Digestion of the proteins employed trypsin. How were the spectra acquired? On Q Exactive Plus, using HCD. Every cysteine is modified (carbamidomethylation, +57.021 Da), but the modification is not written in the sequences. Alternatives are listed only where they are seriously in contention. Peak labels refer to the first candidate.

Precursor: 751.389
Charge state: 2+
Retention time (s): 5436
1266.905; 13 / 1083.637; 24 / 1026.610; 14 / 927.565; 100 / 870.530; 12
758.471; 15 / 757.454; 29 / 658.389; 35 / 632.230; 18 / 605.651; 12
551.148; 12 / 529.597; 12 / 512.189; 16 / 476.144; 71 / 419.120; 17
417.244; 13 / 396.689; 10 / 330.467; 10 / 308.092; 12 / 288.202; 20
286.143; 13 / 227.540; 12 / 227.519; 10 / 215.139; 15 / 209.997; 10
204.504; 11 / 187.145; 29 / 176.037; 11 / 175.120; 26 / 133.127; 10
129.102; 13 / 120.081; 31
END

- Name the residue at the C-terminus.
  Arginine (R)

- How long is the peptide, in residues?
  Residues: 13.

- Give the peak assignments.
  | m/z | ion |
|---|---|
| 175.12 | y1 +R |
| 288.20 | y2 +L |
| 417.24 | y3 +E |
| 658.39 | y5 +LQ |
| 757.45 | y6 +V |
| 870.53 | y7 +L |
| 927.57 | y8 +G |
| 1026.61 | y9 +V |
| 1083.64 | y10 +G |
| 176.04 | b1 +(+27.99)-M(+15.99) |
| 419.12 | b3 +DQ |
| 476.14 | b4 +G |
| 632.23 | b6 +VG |

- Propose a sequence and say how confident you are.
  (+27.99)-M(+15.99)DQGVGLVLQELR
Estimated confidence: fairly confident, 90%

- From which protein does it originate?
  N-sulphoglucosamine sulphohydrolase (SGSH, P51688), residues 246 to 258.